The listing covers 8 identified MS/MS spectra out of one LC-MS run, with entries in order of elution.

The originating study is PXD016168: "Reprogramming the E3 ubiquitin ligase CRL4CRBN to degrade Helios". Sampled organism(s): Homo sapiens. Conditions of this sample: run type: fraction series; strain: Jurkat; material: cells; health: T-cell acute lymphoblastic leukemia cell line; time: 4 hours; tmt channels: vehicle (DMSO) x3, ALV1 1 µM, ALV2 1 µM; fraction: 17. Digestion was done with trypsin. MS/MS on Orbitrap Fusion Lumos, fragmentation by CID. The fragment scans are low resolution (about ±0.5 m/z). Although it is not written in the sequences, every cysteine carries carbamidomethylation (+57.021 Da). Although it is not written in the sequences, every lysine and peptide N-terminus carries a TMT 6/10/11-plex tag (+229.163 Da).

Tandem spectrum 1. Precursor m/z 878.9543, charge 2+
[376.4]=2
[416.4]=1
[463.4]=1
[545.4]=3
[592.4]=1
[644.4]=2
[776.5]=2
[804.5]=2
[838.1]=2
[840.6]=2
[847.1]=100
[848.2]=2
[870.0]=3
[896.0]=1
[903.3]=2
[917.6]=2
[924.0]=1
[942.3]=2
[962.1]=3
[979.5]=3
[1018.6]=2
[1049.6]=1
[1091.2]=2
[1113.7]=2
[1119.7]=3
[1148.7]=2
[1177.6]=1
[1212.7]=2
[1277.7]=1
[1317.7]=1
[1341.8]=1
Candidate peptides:
- WEVCLTM[+15.9949]SEK: 0.90
Protein: DNA topoisomerase 2-alpha (TOP2A, P11388)
Annotation:
  376.4 y1
  416.4 b1
  545.4 b2
  644.4 b3
  804.5 b4
  840.6 y5
  870.0 p-H2O^2
  917.6 b5
  1018.6 b6
  1113.7 y7

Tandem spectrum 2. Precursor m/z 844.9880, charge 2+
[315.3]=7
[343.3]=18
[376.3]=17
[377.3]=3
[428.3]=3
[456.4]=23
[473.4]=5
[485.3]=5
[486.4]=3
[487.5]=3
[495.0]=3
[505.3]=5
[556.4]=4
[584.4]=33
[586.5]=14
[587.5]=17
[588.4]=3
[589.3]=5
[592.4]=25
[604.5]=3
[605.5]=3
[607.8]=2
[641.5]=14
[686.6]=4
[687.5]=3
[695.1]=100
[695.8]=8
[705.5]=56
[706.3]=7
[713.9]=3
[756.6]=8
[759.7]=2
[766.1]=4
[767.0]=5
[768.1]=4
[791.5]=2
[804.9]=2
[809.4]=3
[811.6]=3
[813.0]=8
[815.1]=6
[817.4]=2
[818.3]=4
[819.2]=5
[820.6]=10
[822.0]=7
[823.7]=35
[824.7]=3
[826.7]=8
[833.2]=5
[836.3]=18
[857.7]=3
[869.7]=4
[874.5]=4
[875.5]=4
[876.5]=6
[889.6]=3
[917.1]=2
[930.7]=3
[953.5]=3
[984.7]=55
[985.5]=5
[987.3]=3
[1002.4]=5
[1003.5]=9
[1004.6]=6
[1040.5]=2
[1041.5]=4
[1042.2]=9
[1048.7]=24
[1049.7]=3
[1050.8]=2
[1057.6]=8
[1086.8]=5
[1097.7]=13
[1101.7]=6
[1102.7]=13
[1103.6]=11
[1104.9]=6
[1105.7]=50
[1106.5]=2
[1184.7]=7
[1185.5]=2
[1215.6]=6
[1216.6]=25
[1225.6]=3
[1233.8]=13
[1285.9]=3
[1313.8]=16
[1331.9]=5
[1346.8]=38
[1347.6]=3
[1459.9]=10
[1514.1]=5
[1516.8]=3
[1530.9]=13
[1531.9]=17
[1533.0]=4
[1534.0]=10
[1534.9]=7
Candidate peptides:
- LLQGPMDISEK: 0.99
Protein: tRNA endonuclease ANKZF1 (ANKZF1, Q9H8Y5)
Annotation:
  315.3 a1
  343.3 b1
  376.3 y1
  377.3 y1+i
  428.3 a2
  456.4 b2
  487.5 y2-H2O
  505.3 y2
  584.4 b3
  592.4 y3
  641.5 b4
  705.5 y4
  820.6 y5
  836.3 p-H2O^2
  869.7 b6
  984.7 b7
  985.5 b7+i
  1048.7 y7
  1049.7 y7+i
  1097.7 b8
  1105.7 y8
  1106.5 y8+i
  1184.7 b9
  1216.6 y9-NH3
  1233.8 y9
  1313.8 b10
  1346.8 y10

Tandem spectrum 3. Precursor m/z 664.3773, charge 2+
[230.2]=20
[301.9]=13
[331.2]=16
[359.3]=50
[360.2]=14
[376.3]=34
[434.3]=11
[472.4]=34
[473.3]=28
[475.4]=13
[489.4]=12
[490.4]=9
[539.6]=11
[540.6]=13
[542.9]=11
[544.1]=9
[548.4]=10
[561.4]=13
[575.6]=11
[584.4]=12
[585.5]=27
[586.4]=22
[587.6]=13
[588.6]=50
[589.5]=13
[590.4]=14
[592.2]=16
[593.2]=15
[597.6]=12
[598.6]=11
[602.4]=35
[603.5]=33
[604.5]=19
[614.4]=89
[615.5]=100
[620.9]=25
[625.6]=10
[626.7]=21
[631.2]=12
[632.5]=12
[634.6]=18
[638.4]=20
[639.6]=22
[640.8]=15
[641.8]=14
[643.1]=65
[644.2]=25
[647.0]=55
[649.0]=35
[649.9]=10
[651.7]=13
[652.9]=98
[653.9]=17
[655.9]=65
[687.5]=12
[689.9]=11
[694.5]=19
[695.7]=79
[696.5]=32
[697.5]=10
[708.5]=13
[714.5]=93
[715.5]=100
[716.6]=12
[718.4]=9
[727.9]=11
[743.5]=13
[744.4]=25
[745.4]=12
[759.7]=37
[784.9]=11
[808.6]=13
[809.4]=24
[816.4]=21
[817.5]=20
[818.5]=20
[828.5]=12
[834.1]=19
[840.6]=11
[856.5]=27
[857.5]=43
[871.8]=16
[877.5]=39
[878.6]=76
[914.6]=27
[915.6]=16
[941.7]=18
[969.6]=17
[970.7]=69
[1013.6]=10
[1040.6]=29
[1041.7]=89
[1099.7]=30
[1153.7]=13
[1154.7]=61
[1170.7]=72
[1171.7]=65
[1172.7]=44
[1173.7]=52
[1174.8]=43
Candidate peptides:
- EIIEYYLR: 0.90
Protein: SEC14-like protein 1 (SEC14L1, Q92503)
Annotation:
  331.2 a1
  359.3 b1
  360.2 b1+i
  434.3 y3-NH3
  472.4 b2
  585.5 b3
  614.4 y4
  714.5 b4
  743.5 y5
  856.5 y6
  877.5 b5
  969.6 y7
  1040.6 b6
  1153.7 b7

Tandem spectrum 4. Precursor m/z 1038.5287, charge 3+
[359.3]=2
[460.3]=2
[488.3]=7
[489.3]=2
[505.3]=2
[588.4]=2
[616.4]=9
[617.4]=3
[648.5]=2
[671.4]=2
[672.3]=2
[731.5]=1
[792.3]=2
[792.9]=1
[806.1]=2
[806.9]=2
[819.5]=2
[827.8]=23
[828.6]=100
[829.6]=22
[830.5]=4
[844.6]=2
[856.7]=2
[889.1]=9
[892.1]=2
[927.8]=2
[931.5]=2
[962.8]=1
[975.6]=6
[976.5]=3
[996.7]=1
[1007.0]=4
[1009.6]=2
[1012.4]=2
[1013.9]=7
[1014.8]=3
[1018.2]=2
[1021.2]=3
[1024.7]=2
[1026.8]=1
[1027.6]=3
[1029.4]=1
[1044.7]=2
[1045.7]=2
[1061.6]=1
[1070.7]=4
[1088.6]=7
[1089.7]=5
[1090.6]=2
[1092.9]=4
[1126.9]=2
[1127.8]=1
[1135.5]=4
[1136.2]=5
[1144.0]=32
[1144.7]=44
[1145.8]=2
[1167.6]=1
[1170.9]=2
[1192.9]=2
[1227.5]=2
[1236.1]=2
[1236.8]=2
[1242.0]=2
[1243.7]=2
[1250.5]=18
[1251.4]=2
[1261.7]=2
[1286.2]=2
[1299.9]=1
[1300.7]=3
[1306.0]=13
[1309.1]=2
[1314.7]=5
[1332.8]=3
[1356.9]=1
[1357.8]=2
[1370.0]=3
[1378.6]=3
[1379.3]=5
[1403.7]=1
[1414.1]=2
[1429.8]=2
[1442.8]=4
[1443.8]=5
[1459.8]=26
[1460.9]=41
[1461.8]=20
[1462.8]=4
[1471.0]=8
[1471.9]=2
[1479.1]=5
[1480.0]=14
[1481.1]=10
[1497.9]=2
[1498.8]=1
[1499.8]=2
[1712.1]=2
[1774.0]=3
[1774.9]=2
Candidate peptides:
- EEQPDFLPRPTDGAASELSSIQNLNR: 0.99
Protein: Midasin (MDN1, Q9NU22)
Annotation:
  359.3 b1
  488.3 b2
  489.3 b2+i
  588.4 a3
  616.4 b3
  617.4 b3+i
  671.4 b9^2
  931.5 y8
  975.6 b6
  976.5 b6+i
  1088.6 b7
  1089.7 b7+i
  1144.0 y21^2
  1314.7 y12-NH3
  1442.8 y14-NH3
  1459.8 y14

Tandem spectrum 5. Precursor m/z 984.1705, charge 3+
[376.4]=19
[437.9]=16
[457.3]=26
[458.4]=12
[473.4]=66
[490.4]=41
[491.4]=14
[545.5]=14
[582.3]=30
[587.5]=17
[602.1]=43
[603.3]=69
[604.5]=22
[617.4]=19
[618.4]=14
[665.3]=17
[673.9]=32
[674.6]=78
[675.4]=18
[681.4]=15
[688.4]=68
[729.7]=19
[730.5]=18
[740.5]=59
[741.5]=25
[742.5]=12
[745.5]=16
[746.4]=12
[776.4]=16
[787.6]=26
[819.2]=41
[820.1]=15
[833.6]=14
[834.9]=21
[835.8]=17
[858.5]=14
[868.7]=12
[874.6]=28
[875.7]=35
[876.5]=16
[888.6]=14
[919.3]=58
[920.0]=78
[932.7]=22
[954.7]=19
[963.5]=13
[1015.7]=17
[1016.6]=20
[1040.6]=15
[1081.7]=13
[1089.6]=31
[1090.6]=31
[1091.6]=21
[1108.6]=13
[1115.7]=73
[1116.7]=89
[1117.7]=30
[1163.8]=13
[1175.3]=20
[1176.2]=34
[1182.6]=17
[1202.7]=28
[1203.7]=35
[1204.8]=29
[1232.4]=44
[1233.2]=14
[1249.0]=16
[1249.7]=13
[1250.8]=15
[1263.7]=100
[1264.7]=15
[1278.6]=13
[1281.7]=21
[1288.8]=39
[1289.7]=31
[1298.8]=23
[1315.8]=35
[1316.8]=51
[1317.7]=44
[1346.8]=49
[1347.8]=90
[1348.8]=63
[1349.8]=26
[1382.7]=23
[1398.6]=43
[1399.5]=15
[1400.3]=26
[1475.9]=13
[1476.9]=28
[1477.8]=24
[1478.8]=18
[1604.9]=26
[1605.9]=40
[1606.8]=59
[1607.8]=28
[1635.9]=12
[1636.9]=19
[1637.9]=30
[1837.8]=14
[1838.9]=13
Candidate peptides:
- QVCQESQLICEPSFFQHLNK: 0.99
Protein: Alpha-1,6-mannosylglycoprotein 6-beta-N-acetylglucosaminyltransferase A (MGAT5, Q09328)
Annotation:
  376.4 y1
  457.3 b2
  490.4 y2
  491.4 y2+i
  603.3 y3
  617.4 b3
  673.9 y9^2
  729.7 b10-H2O^2 or y10-H2O^2
  740.5 y4
  741.5 y4+i
  745.5 b4
  868.7 y5
  874.6 b5
  1015.7 y6
  1089.6 b7
  1202.7 b8
  1249.7 y8
  1298.8 b9-NH3
  1315.8 b9
  1346.8 y9
  1475.9 y10 or b10
  1604.9 b11
  1635.9 y11

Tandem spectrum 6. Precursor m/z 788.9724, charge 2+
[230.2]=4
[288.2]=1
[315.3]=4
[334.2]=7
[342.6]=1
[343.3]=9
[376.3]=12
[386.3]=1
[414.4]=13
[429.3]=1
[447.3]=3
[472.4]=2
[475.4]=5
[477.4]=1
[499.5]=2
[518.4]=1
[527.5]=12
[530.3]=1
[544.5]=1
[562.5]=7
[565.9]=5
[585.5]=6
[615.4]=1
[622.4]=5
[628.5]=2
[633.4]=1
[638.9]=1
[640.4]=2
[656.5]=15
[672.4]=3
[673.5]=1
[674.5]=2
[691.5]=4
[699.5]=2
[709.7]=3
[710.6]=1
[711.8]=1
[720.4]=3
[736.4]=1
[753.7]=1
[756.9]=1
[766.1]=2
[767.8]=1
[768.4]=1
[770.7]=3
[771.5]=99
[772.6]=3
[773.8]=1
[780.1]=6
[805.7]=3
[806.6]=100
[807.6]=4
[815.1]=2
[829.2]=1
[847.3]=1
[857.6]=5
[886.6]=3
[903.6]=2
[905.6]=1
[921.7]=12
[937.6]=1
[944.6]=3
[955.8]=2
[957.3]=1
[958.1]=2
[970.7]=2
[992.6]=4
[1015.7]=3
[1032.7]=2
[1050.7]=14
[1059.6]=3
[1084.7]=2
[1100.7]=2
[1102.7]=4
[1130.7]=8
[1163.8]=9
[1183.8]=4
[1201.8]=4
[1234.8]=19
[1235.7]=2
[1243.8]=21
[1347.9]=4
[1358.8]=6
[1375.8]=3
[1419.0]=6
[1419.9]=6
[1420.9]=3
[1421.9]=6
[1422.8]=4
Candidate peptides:
- IAIEDPFSVK: 0.99
Protein: Terminal uridylyltransferase 4 (TUT4, Q5TAX3)
Annotation:
  315.3 a1
  343.3 b1
  376.3 y1
  414.4 b2
  475.4 y2
  527.5 b3
  562.5 y3
  656.5 b4
  691.5 y4-H2O
  771.5 b5
  772.6 b5+i
  780.1 p-H2O^2
  806.6 y5
  807.6 y5+i
  921.7 y6
  1015.7 b7
  1050.7 y7
  1084.7 b8-H2O
  1102.7 b8
  1163.8 y8
  1183.8 b9-H2O
  1201.8 b9
  1234.8 y9
  1235.7 y9+i

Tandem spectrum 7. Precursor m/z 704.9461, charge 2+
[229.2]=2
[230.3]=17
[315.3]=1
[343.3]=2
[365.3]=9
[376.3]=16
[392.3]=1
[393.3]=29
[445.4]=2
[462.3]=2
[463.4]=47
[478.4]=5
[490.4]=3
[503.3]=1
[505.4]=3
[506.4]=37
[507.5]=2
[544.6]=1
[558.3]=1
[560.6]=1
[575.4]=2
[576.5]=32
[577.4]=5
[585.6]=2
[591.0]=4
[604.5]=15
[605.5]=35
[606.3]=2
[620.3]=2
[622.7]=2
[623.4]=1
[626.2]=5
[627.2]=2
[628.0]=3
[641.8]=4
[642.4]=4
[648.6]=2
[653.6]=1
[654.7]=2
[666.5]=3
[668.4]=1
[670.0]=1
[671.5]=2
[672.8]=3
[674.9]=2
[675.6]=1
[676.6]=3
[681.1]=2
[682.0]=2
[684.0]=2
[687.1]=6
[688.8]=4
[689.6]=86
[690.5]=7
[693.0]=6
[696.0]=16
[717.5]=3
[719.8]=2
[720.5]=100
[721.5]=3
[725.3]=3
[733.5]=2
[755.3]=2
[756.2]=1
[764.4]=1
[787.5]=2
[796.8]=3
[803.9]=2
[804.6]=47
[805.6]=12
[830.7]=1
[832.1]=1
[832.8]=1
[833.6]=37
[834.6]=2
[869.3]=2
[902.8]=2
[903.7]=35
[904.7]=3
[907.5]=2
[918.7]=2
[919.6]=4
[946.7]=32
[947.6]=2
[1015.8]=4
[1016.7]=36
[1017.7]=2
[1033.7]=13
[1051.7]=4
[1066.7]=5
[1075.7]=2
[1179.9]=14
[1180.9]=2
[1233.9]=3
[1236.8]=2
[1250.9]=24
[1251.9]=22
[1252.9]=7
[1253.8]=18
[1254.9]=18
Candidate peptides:
- YLVDLISK: 0.99
Protein: Probable ATP-dependent RNA helicase DDX60 (DDX60, Q8IY21)
Annotation:
  365.3 a1
  376.3 y1
  393.3 b1
  445.4 y2-H2O
  463.4 y2
  478.4 a2
  506.4 b2
  507.5 b2+i
  576.5 y3
  605.5 b3
  606.3 b3+i
  689.6 y4
  690.5 y4+i
  696.0 p-H2O^2
  720.5 b4
  721.5 b4+i
  804.6 y5
  805.6 y5+i
  833.6 b5
  834.6 b5+i
  903.7 y6
  904.7 y6+i
  918.7 a6
  946.7 b6
  947.6 b6+i
  1015.8 b7-H2O
  1016.7 y7
  1017.7 y7+i
  1033.7 b7

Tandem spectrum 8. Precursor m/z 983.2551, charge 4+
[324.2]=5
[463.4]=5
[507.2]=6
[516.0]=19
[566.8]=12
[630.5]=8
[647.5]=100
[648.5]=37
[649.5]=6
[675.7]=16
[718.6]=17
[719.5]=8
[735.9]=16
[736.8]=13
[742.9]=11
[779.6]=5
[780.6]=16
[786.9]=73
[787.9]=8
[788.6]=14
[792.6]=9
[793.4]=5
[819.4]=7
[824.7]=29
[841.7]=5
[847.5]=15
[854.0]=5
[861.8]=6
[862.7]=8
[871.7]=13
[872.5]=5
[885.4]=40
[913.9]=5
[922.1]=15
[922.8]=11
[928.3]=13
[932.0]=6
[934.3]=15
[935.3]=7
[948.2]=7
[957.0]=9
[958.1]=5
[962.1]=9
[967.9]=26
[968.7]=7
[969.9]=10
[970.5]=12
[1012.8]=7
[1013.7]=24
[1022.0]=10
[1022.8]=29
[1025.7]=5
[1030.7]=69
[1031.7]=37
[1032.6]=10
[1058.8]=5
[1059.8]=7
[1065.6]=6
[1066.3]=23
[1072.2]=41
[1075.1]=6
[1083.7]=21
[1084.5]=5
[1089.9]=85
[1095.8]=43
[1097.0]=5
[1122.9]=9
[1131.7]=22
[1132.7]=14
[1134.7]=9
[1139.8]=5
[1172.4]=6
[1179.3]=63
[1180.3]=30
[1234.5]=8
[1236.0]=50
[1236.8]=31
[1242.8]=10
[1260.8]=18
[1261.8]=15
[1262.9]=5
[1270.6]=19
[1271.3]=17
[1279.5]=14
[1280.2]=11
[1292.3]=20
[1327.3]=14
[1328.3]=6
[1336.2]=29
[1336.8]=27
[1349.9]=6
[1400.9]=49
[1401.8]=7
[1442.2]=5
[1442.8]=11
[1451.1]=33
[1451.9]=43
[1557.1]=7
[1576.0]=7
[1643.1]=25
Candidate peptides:
- EQFMENHNPINSATSISNIISIETPNTAPSSK: 0.99
Protein: RWD domain-containing protein 4 (RWDD4, Q6NW29)
Annotation:
  324.2 y4^2
  463.4 y2
  516.0 y8^2
  630.5 b8^2 or y4-NH3
  647.5 y4
  648.5 y4+i
  718.6 y5
  719.5 y5+i
  792.6 b11^2
  819.4 y6
  871.7 b13^2
  922.1 b14^2
  1022.0 b16^2
  1030.7 y8
  1031.7 y8+i
  1065.6 b17^2
  1122.9 b18^2
  1131.7 y9
  1132.7 y9+i
  1179.3 b19^2
  1236.0 b20^2
  1260.8 y10
  1261.8 y10+i
  1442.8 y12-H2O
  1451.1 b24^2